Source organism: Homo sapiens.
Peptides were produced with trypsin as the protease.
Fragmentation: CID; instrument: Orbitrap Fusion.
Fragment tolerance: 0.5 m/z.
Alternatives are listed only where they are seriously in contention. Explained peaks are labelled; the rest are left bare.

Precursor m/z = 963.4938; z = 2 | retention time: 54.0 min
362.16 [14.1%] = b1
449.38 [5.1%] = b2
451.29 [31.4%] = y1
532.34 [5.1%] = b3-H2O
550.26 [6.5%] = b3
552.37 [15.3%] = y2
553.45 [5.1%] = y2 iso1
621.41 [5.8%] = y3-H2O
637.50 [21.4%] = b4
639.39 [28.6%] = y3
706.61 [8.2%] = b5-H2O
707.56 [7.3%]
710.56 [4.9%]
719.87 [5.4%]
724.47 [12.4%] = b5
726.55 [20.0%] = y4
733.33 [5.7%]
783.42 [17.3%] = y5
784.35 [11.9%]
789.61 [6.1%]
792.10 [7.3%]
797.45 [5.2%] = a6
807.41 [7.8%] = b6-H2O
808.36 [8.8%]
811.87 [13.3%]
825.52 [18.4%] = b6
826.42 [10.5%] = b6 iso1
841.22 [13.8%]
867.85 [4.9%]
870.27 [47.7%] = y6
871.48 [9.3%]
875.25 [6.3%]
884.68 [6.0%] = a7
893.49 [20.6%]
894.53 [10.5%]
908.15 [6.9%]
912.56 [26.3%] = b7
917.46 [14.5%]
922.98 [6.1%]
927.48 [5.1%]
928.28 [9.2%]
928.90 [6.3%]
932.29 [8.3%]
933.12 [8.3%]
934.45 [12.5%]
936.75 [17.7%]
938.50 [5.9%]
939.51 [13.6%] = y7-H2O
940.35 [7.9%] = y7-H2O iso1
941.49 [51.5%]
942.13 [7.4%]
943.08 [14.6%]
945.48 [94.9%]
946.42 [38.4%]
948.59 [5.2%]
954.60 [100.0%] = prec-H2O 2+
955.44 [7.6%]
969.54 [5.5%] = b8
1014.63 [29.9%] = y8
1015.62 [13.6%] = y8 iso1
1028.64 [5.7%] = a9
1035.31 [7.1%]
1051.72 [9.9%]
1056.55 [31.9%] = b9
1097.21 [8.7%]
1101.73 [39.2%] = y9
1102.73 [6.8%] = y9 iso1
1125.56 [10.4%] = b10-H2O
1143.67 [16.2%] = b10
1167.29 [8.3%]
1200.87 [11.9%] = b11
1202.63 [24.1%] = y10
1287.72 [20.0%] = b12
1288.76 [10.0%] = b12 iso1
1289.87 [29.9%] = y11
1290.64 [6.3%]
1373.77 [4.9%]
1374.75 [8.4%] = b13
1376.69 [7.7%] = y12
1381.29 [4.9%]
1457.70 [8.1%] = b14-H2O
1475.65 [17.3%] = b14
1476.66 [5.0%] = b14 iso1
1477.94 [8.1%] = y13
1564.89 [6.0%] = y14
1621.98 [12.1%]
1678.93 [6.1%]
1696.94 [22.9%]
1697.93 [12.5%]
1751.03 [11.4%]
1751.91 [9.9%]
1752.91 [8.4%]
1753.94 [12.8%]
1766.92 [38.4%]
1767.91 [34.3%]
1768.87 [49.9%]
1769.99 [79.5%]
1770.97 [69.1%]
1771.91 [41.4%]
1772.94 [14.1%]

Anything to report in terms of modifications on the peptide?
Modified: yes (a TMTpro tag on the N-terminus and a TMTpro tag on K15).

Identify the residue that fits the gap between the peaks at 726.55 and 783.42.
The residue mass of glycine (G) is 57.02, which matches the gap of 56.87.

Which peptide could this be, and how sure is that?
(tmtpro)-GSTSSTSGSSGSSTK(tmtpro)
Posterior probability: 0.99
Alternatives: nothing close

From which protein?
SAFB-like transcription modulator (SLTM, Q9NWH9), residues 370 to 384.

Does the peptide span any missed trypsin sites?
It has none.